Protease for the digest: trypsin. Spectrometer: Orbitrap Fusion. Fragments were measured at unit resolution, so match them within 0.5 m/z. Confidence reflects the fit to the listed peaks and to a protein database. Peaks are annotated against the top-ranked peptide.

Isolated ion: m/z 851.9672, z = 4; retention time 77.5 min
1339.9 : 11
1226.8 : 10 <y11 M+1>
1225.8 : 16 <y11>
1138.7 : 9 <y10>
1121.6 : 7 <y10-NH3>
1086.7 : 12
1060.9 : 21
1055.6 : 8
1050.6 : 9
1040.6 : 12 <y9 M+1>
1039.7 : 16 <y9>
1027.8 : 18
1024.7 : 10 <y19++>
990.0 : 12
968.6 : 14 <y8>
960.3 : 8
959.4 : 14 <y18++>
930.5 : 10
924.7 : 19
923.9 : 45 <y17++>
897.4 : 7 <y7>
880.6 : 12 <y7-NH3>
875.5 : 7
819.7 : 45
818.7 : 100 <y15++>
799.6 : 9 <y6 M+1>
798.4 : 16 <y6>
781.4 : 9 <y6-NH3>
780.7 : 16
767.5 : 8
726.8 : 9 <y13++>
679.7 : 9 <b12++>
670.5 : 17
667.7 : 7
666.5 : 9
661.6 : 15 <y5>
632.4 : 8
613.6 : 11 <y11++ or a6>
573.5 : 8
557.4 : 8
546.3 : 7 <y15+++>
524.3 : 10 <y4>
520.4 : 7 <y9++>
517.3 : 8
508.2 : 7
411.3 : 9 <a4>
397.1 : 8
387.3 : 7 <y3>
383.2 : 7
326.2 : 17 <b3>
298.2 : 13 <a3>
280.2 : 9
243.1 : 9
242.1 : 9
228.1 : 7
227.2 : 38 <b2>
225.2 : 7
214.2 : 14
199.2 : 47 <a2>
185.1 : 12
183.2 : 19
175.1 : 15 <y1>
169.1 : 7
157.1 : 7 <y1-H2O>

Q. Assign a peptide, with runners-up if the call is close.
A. IIVLSDRESNETMAPIPSLLSVAAVHHHLVR
Certainty: 99%
Could also be: n/a

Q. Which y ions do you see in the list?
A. y1, y3, y4, y5, y6, y7, y8, y9, y10, y11, y13, y15, y17, y18 and y19.

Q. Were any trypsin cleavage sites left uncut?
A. 1 missed: after R7.

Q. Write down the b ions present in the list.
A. b2, b3 and b12.